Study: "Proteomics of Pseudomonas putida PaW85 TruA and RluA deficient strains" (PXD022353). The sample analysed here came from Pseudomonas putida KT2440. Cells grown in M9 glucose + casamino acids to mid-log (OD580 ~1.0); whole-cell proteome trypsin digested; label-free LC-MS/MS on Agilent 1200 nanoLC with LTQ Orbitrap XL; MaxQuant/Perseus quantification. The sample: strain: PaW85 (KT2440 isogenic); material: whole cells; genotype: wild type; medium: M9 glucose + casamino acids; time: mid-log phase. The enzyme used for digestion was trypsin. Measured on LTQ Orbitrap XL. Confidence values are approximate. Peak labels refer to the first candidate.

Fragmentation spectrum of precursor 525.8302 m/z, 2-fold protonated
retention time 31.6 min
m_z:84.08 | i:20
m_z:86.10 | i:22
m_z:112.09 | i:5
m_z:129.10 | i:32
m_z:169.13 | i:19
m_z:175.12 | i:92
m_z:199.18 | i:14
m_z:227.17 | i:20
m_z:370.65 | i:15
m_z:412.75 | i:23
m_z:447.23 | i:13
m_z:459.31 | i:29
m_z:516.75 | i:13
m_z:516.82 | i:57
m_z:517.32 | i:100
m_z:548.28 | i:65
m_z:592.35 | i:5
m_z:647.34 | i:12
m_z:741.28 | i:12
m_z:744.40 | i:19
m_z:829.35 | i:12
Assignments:
* 84.08 = immonium K-NH3
* 86.10 = immonium L/I
* 112.09 = immonium R-NH3
* 175.12 = y1
* 199.18 = a2
* 227.17 = b2
* 412.75 = y6++
* 459.31 = y3
* 516.82 = parent-H2O++
* 517.32 = parent-NH3++
* 592.35 = b5
Leading candidate: LLLHDKRR
P(correct): 0.75